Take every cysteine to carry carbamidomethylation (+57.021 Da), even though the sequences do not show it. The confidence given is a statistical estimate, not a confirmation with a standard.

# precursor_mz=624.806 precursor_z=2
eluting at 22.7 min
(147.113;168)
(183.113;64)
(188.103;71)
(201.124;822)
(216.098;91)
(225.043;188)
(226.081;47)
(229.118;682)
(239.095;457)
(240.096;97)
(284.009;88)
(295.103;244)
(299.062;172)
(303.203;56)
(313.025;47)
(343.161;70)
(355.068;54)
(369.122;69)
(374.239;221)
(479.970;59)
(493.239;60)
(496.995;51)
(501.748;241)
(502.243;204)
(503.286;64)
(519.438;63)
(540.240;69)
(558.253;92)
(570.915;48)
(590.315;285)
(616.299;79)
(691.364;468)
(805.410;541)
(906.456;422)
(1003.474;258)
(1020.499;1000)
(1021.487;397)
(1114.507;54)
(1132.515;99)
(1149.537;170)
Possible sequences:
1) VENTNTSEAGVK: 0.99
Formula: C50H85N15O22
Protein: Trafficking protein particle complex subunit 8 (TRAPPC8, Q9Y2L5)
Taxon: Homo sapiens
Fragment annotation:
147.113,y1
188.103,int. NT-CO
201.124,a2
216.098,int. NT
229.118,b2
303.203,y3
343.161,b3
374.239,y4
501.748,y10-H2O++
502.243,y10-NH3++
503.286,y5
540.240,b5-H2O
558.253,b5
590.315,y6
616.299,prec-NH3++
691.364,y7
805.410,y8
906.456,y9
1003.474,y10-NH3
1020.499,y10
1132.515,y11-NH3
1149.537,y11

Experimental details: The material is from Homo sapiens. Fragmented by HCD.